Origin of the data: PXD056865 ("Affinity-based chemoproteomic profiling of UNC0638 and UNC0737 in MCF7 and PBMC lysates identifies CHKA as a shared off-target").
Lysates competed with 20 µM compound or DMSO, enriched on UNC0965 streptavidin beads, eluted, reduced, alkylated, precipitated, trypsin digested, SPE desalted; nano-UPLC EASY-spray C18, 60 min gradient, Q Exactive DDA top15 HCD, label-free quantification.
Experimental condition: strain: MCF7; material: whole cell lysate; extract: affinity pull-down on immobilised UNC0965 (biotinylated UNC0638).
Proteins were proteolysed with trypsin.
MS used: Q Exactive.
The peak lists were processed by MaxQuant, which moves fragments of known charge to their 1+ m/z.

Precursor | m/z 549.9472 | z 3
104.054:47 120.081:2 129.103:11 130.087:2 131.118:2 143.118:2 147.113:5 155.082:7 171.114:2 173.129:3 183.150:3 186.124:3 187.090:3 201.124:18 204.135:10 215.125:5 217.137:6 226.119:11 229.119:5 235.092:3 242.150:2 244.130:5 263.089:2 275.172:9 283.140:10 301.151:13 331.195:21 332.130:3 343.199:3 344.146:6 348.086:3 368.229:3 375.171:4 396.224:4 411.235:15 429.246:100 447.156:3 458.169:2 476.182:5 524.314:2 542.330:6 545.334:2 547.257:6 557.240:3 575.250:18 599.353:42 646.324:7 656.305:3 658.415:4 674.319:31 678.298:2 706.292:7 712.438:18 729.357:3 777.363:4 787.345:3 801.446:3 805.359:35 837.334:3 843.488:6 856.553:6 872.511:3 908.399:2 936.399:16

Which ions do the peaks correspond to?
147.113 [y1 +K], 204.135 [y2 +G], 275.172 [y3 +A], 429.246 [y5 +PG], 215.125 [y5++], 542.330 [y6 +L], 599.353 [y7 +G], 712.438 [y8 +I], 244.130 [b2 +KD], 476.182 [b4 +CE], 575.250 [b5 +V], 674.319 [b6 +V], 805.359 [b7 +M], 936.399 [b8 +M], 129.103 [y1-H2O], 130.087 [y1-NH3], 186.124 [y2-H2O], 226.119 [b2-H2O], 458.169 [b4-H2O], 557.240 [b5-H2O], 656.305 [b6-H2O], 787.345 [b7-H2O], 547.257 [a5], 646.324 [a6], 777.363 [a7], 908.399 [a8], 143.118 [int IG-CO], 155.082 [int PG], 171.114 [int IG], 201.124 [int EV-CO], 229.119 [int EV], 235.092 [int MM-CO], 263.089 [int MM], 283.140 [int PGAG], 332.130 [int CEV], 348.086 [int DCE], 447.156 [int DCEV], 104.054 [imm(M)]

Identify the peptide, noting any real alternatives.
KDCEVVMMIGLPGAGK
ID confidence: 0.99